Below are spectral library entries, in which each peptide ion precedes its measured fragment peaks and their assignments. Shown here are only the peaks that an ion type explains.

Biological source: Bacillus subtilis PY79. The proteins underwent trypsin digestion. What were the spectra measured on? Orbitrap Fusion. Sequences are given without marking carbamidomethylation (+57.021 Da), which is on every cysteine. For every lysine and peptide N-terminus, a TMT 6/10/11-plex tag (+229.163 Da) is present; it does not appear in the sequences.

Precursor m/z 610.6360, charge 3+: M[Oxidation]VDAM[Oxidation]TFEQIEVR
101.071, 46 = imm(Q)
102.055, 47 = imm(E)
120.081, 458 = imm(F)
158.093, 74 = y1-17
175.119, 315 = y1
221.129, 125 = int TF-28
230.171, 230 = whole tag
240.098, 74 = int EQ-18
243.134, 60 = int IE
249.124, 79 = int TF
257.161, 98 = y2-17
258.109, 84 = int EQ
274.188, 471 = y2
353.183, 80 = int EQI-18
371.194, 71 = int EQI
377.206, 163 = b1
403.231, 208 = y3
412.277, 48 = b2-64
448.280, 109 = a2
476.275, 126 = b2
516.315, 224 = y4
527.304, 657 = b3-64
591.302, 756 = b3
598.341, 384 = b4-64
626.363, 109 = y5-18
627.350, 154 = y5-17
634.346, 51 = a4
644.374, 445 = y5
662.339, 999 = b4
745.376, 226 = b5-64
755.406, 185 = y6-18
773.417, 731 = y6
809.375, 178 = b5
846.423, 93 = b6-64
892.410, 112 = b6-18
910.421, 82 = b6
920.485, 350 = y7
1021.532, 236 = y8
Conf.: confident, 99%

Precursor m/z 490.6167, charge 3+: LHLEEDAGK
102.055, 44 = imm(E)
110.071, 59 = imm(H)
159.077, 17 = int DA-28
187.072, 15 = int DA
215.139, 27 = int LE-28
230.171, 200 = whole tag
243.134, 28 = int LE
251.151, 12 = int HL
315.260, 71 = a1
343.255, 272 = b1
376.277, 243 = y1
433.298, 350 = y2
452.320, 295 = a2
480.315, 999 = b2
504.336, 257 = y3
565.405, 62 = a3
593.400, 173 = b3
619.363, 178 = y4
694.448, 57 = a4
722.443, 197 = b4
730.396, 57 = y5-18
748.407, 130 = y5
823.491, 14 = a5
833.474, 11 = b5-18
851.486, 65 = b5
859.439, 41 = y6-18
877.450, 64 = y6
948.502, 27 = b6-18
966.512, 94 = b6
Conf.: confident, 99%

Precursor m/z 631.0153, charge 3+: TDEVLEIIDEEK
102.055, 81 = imm(E)
199.181, 29 = int II-28
201.124, 23 = int EV-28
215.139, 35 = int LE-28
217.082, 24 = int DE-28
227.176, 10 = int II
229.119, 28 = int EV
230.171, 161 = whole tag
241.082, 15 = int EE-18
243.134, 58 = int LE
245.077, 27 = int DE
259.093, 10 = int EE
331.219, 17 = b1
342.203, 12 = int EVL
376.277, 293 = y1
446.246, 97 = b2
487.309, 40 = y2-18
505.320, 237 = y2
547.294, 41 = a3
575.289, 326 = b3
616.352, 70 = y3-18
634.362, 242 = y3
646.363, 95 = a4
656.347, 11 = b4-18
674.357, 636 = b4
731.379, 40 = y4-18
749.389, 489 = y4
759.447, 49 = a5
787.442, 487 = b5
844.464, 21 = y5-18
862.474, 181 = y5
888.489, 110 = a6
916.484, 999 = b6
975.557, 21 = y6
1001.572, 26 = a7
1029.568, 131 = b7
1104.593, 11 = y7
Conf.: confident, 99%

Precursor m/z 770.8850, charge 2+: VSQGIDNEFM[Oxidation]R
112.087, 28 = imm(R-17)
120.081, 115 = imm(F)
158.093, 55 = y1-17
175.119, 189 = y1
230.170, 669 = whole tag
258.156, 35 = y2-64
301.244, 247 = a1
329.239, 263 = b1
388.276, 32 = a2
405.225, 143 = y3-64
416.271, 101 = b2
516.335, 52 = a3
526.319, 29 = b3-18
534.268, 28 = y4-64
544.330, 141 = b3
601.352, 203 = b4
648.311, 514 = y5-64
686.440, 109 = a5
714.436, 121 = b5
738.887, 999 = prec-64(2+)
763.338, 40 = y6-64
829.463, 423 = b6
876.423, 29 = y7-64
915.511, 31 = a7
933.443, 130 = y8-64
943.505, 206 = b7
1044.554, 99 = a8
1055.525, 27 = b8-17
1061.503, 55 = y9-64
1072.547, 257 = b8
1148.533, 476 = y10-64
1191.620, 177 = a9
1219.613, 70 = b9
1540.763, 62 = prec
Conf.: confident, 99%